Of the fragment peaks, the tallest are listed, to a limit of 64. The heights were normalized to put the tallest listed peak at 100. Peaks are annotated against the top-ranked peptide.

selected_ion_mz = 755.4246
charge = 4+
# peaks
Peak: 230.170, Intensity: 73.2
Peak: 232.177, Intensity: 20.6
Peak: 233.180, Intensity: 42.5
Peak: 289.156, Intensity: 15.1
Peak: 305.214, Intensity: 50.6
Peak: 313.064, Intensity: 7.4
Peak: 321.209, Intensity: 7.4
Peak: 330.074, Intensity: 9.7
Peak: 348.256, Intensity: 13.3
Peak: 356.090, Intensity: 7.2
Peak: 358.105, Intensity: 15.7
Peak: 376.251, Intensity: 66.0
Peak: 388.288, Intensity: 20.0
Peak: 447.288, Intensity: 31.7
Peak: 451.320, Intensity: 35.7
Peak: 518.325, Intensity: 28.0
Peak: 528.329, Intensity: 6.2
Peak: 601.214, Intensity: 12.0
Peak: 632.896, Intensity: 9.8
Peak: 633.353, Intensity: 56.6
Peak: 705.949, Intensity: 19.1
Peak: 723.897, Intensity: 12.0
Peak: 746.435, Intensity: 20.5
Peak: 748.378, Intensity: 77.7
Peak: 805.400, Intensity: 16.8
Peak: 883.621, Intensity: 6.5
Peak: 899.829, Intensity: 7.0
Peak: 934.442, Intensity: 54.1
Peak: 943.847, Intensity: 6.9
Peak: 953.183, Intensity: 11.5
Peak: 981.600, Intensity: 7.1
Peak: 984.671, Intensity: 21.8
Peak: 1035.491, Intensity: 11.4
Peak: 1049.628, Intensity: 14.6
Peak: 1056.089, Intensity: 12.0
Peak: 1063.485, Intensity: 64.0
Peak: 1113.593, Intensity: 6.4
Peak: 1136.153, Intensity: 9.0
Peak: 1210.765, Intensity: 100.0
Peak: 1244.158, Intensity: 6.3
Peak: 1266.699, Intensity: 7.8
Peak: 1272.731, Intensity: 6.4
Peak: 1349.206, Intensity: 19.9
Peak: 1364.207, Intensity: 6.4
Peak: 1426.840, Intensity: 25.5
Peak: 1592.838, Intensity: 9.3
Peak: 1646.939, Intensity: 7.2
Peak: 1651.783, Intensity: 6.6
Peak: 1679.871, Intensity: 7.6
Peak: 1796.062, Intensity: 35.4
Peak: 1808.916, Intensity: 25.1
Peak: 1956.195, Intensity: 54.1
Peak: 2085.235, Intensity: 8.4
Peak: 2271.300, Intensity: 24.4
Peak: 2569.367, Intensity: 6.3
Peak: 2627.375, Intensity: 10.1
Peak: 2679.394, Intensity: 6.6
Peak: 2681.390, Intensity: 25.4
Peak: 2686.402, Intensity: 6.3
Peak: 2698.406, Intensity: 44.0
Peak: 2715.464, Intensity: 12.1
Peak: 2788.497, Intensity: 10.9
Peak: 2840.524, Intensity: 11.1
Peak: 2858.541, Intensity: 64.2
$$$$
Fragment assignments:
mz,ion
451.320,y1
883.621,y2
984.671,y3
1210.765,y5
1426.840,y7
1956.195,y9
2085.235,y10
2271.300,y12
1136.153,y12++
376.251,b1
447.288,b2
518.325,b3
633.353,b4
748.378,b5
805.400,b6
934.442,b7
1063.485,b8
1592.838,b10
1679.871,b11
1808.916,b12
348.256,a1
1035.491,a8
746.435,int(EPK[TMTpro]S)
305.214,intact tag
Top hit: [TMTpro]-AAADDGEEPK[TMTpro]SEPETK[TMTpro]K[TMTpro]
How sure: near certain, 99%
Mods: a TMTpro tag on the N-terminus, a TMTpro tag on K10, a TMTpro tag on K16 and a TMTpro tag on K17 | Explained intensity: 56% | Source protein: DNA repair nuclease/redox regulator APEX1 (Apex1, P28352) | Residues: 8-24 | Measured neutral mass: 3017.669 Da

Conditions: The sample was taken from Mus musculus. Recorded for this sample: strain: C57BL/6J; genotype: wild type; mixed in run: ages 6, 15, 24 and 30 months. The protease used was trypsin. Run on Orbitrap Fusion Lumos.